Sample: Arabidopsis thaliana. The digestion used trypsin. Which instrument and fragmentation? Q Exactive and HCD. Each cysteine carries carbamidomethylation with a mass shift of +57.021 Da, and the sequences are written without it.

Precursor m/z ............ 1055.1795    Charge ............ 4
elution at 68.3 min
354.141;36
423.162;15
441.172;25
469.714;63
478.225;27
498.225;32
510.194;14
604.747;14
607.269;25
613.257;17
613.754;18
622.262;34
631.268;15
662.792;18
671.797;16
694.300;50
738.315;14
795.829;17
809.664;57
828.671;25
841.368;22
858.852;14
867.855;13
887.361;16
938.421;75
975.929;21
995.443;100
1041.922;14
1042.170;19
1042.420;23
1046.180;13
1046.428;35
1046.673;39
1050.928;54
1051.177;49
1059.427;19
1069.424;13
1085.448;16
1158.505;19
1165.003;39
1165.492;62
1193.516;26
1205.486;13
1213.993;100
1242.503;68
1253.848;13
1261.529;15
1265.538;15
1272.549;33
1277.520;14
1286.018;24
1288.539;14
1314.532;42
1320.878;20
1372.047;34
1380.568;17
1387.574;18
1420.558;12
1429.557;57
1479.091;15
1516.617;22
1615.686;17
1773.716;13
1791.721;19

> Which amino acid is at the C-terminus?
Arginine [R].

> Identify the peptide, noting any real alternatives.
EQNSSGEKENGTVDDGSGPPDS(ph)PTHVEDNYGPFSETSDR 95%; EQNSSGEKENGTVDDGSGPPDSPT(ph)HVEDNYGPFSETSDR 5%

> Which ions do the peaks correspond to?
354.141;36 [b3-H2O]
423.162;15 [?]
441.172;25 [b4-H2O]
469.714;63 [y8^2]
478.225;27 [y4]
498.225;32 [y9^2]
510.194;14 [?]
604.747;14 [?]
607.269;25 [y5]
613.257;17 [?]
613.754;18 [?]
622.262;34 [b12-H2O^2]
631.268;15 [b12^2]
662.792;18 [?]
671.797;16 [b13-H2O^2]
694.300;50 [y6]
738.315;14 [b14^2]
795.829;17 [b15^2]
809.664;57 [y21^3]
828.671;25 [y22^3]
841.368;22 [y7]
858.852;14 [b17-H2O^2]
867.855;13 [b17^2]
887.361;16 [b18-H2O^2]
938.421;75 [y8]
975.929;21 [y17^2]
995.443;100 [y9]
1041.922;14 [b21-H2O^2]
1042.170;19 [?]
1042.420;23 [b21-NH3^2]
1046.180;13 [?]
1046.428;35 [?]
1046.673;39 [?]
1050.928;54 [b21^2]
1051.177;49 [?]
1059.427;19 [y18^2]
1069.424;13 [?]
1085.448;16 [b10-H2O]
1158.505;19 [y10]
1165.003;39 [y21-H3PO4^2]
1165.492;62 [?]
1193.516;26 [y22-H3PO4^2]
1205.486;13 [y21-NH3^2]
1213.993;100 [y21^2]
1242.503;68 [y22^2]
1253.848;13 [y35^3]
1261.529;15 [b12]
1265.538;15 [y24-H3PO4^2]
1272.549;33 [y11]
1277.520;14 [?]
1286.018;24 [y23^2]
1288.539;14 [?]
1314.532;42 [y24^2]
1320.878;20 [y37^3]
1372.047;34 [y25^2]
1380.568;17 [y26-H3PO4^2]
1387.574;18 [y12]
1420.558;12 [y26-H2O^2]
1429.557;57 [y26^2]
1479.091;15 [y27^2]
1516.617;22 [y13]
1615.686;17 [y14]
1773.716;13 [b18-H2O]
1791.721;19 [b18]